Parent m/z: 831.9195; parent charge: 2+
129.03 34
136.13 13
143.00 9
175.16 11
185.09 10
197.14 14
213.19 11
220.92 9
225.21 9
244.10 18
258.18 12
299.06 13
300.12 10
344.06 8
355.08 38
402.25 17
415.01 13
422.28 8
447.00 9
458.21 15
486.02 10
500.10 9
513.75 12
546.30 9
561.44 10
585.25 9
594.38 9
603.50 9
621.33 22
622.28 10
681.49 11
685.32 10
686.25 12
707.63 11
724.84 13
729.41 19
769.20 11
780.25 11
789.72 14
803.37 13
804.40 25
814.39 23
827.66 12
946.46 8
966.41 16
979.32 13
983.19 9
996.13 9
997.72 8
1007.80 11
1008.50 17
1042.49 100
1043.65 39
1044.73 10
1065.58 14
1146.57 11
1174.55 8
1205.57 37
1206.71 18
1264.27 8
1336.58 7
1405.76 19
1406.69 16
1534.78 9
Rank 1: KEAEYPTDVLDQVR
Reliability: almost certain, 99%
Other possibilities: none
Elemental formula: C72H115N19O26 | Share of listed intensity explained: 39% | Backbone bonds with an ion: 8 of 13 | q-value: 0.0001 | Taxon: Xenopus laevis | Residues whose order the peaks leave open: A3-E4, P6-D8, V9-L10, Q12-V13
Fragment assignments:
m/z 136.13: immonium Y
m/z 175.16: y1
m/z 258.18: b2
m/z 402.25: y3
m/z 458.21: b4
m/z 603.50: y10++
m/z 621.33: b5
m/z 622.28: b5 M+1
m/z 729.41: y6
m/z 1042.49: y9
m/z 1043.65: y9 M+1
m/z 1146.57: b10
m/z 1205.57: y10
m/z 1206.71: y10 M+1
m/z 1405.76: y12
m/z 1406.69: y12 M+1
m/z 1534.78: y13

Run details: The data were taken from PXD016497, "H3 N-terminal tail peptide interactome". organism=Xenopus laevis. Sample conditions: material: egg extract; extract: biotinylated H3.3 N-terminal tail peptide pull-down, streptavidin beads. Digest: trypsin. Measured on Orbitrap Fusion (HCD). Fragment masses are of low resolution, good to about 0.5 m/z.